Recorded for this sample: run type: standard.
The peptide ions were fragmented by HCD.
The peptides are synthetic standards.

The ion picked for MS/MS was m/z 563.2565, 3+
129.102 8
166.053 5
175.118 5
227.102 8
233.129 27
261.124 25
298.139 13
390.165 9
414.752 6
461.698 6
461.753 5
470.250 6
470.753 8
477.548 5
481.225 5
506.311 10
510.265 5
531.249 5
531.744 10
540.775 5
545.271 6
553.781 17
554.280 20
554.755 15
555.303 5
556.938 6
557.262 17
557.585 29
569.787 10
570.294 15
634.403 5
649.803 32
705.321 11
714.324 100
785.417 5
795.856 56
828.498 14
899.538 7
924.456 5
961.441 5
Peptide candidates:
1) PYEC(+57.02)SEC(+57.02)QKAFIR (prob. 99%)
Modified residues: carbamidomethylation on C4 and carbamidomethylation on C7
Monoisotopic mass: 1686.7494 Da
Error: -1.0 ppm
What each peak is: y1 at 175.118, a2 at 233.129, b2 at 261.124, b3 at 390.165, y7^2+ at 461.753, y4 at 506.311, precursor-17^3+ at 557.585, y9^2+ at 569.787, y5 at 634.403, y10^2+ at 649.803, y11-18^2+ at 705.321, y11^2+ at 714.324, y12^2+ at 795.856